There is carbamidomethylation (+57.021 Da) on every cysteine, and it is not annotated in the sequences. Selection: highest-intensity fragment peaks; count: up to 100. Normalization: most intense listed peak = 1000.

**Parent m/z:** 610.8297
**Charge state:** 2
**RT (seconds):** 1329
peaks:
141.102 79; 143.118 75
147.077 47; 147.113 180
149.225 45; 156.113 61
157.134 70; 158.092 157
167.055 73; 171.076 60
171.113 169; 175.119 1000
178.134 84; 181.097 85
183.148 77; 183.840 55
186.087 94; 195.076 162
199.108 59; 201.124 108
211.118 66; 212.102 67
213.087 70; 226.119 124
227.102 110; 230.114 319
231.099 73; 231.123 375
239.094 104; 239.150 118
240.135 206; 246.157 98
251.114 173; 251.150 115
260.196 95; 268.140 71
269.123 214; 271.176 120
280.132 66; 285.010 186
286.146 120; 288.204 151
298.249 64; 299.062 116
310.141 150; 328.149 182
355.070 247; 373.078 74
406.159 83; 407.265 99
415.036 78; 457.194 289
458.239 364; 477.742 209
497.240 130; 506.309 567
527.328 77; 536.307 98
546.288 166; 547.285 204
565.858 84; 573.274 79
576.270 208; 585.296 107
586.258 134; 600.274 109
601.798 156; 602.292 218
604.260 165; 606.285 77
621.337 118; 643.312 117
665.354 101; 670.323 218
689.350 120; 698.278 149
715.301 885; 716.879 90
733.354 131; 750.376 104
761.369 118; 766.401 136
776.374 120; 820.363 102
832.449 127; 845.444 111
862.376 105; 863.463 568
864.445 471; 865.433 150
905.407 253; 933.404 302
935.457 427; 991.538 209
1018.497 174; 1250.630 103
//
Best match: TQKPTEEFLK
Posterior probability: 0.90
Molecular formula: C55H89N13O18; Precursor error: -0.0 ppm; Share of listed intensity explained: 9%; Bonds covered: 7 of 9; Protein match: Elongation factor 1-gamma 1 (MMYC01_204766, A0A175W7C5); Observed mass: 1219.645 Da; Order not fixed by the main ion series: T1-Q2, K3-P4
Labelled peaks: 230.114 (b2) | 991.538 (y8) | 147.113 (y1) | 766.401 (y6) | 845.444 (y7-H2O) | 665.354 (y5) | 407.265 (y3) | 536.307 (y4) | 260.196 (y2) | 213.087 (b2-NH3) | 212.102 (b2-H2O)

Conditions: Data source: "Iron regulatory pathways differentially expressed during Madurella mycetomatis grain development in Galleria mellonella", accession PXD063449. The specimen is from Madurella mycetomatis. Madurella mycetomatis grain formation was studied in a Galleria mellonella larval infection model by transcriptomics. The digest was prepared with trypsin. Spectra were acquired by HCD fragmentation; the instrument was Q Exactive.